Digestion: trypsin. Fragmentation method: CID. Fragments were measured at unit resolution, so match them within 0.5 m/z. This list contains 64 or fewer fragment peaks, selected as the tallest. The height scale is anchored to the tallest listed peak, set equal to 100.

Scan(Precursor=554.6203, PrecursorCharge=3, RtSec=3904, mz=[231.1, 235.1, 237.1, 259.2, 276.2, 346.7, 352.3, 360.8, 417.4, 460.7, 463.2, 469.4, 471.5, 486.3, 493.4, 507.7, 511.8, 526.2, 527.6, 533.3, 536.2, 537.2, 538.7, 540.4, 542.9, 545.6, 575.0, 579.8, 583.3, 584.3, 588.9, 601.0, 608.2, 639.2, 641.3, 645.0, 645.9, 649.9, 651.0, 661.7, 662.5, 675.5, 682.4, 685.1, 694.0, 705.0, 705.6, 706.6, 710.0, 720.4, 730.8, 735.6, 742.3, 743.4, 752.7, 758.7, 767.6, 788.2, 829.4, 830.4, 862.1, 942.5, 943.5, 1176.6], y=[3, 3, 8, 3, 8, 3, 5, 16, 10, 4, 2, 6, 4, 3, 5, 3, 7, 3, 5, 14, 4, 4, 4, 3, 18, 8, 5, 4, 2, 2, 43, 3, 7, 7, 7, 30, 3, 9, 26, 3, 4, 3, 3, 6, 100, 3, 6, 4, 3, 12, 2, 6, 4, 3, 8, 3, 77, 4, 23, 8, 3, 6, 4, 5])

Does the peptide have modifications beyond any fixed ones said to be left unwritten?
Yes, as follows: oxidation on M12.

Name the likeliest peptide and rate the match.
KFPIPHISTGDM[Oxidation]FR
Confidence: 0.99

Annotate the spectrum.
694.0 y12(2+)
767.6 y13(2+)
588.9 y10(2+)
645.0 y11(2+)
829.4 y7
360.8 b6(2+) or y9(3+)
720.4 b6
417.4 b7(2+)
276.2 b2
830.4 y7 iso1
641.3 y5
942.5 y8
1176.6 y10
742.3 y6
943.5 y8 iso1
486.3 b4
259.2 b2-NH3
584.3 y4
583.3 b5